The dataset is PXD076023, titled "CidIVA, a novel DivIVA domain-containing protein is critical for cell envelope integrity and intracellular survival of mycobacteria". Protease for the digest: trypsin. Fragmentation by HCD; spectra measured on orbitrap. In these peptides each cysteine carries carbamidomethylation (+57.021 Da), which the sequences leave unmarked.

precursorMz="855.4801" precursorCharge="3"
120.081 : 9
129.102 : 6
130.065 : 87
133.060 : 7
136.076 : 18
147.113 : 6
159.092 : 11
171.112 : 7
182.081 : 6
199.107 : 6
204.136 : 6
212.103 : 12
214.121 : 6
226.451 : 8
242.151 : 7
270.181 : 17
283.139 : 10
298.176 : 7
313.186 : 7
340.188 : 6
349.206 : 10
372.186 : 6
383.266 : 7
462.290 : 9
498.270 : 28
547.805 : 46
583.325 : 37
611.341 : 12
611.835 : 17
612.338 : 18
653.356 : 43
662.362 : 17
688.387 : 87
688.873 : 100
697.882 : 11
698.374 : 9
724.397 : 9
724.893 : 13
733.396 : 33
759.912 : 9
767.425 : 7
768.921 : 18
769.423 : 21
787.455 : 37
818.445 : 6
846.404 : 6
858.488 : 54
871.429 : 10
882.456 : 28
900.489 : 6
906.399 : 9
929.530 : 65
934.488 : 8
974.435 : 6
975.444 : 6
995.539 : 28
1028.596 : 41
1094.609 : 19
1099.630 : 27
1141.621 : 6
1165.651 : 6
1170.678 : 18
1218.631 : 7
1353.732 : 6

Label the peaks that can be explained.
  147.113 y1
  349.206 y3
  462.290 y4
  688.387 y6
  787.455 y7
  858.488 y8
  929.530 y9
  1028.596 y10
  1099.630 y11
  1170.678 y12
  199.107 b2
  298.176 b3
  611.341 b6
  767.425 b8
  882.456 b9
  995.539 b10
  1094.609 b11
  1165.651 b12
  129.102 y1-H2O
  171.112 a2
  270.181 a3
  242.151 internal AIG
  313.186 internal AAAV
  340.188 internal PEL

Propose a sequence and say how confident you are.
  TPVEAIGVDLVAGTAAAVAAVPELTTK - 95%

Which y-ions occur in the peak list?
y1, y3, y4, y6, y7, y8, y9, y10, y11 and y12.